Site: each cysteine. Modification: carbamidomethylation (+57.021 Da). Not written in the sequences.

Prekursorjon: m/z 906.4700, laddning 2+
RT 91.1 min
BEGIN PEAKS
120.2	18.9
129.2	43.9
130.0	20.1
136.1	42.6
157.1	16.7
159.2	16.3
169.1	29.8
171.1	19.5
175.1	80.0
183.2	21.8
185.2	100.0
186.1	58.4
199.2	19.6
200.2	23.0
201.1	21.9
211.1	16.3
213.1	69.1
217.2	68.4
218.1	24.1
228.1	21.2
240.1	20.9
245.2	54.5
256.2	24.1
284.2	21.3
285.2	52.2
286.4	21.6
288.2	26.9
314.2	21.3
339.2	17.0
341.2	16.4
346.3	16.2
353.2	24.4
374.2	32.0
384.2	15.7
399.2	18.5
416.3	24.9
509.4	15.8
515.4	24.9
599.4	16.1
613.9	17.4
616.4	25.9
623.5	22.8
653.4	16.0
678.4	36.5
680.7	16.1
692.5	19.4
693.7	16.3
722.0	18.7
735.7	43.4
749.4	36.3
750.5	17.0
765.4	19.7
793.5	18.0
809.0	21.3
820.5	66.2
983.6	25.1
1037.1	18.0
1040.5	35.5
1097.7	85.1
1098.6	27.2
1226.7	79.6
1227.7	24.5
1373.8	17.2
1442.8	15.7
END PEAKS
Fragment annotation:
- 120.2: immonium F
- 136.1: immonium Y
- 157.1: y1-H2O
- 175.1: y1
- 185.2: a2
- 213.1: b2
- 285.2: y2-H2O
- 314.2: a3
- 399.2: y3-NH3
- 416.3: y3
- 515.4: y4
- 613.9: y11^2
- 678.4: y5
- 735.7: y13^2
- 749.4: y6
- 750.5: y6 isotope
- 820.5: y7
- 983.6: y8
- 1040.5: y9
- 1097.7: y10
- 1098.6: y10 isotope
- 1226.7: y11
- 1227.7: y11 isotope
- 1373.8: y12
Interpretation: IVEPFEGGYAAYVLQR
Conf.: 99%
Modified residues: none
Formula: C85H126N20O24
Mass error: +0.0 ppm
Intensity explained: 51%
Cleavages seen: 13 of 15
Measured neutral mass: 1810.925 Da
Order not fixed by the main ion series: I1-V2, L14-Q15

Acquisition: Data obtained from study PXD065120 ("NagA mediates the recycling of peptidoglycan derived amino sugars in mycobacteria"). The analysed material came from Mycolicibacterium smegmatis. Proteolysis was carried out with trypsin. The mass spectrometer used for acquisition was Orbitrap Fusion. Low-resolution MS/MS; allow 0.5 m/z on fragment masses.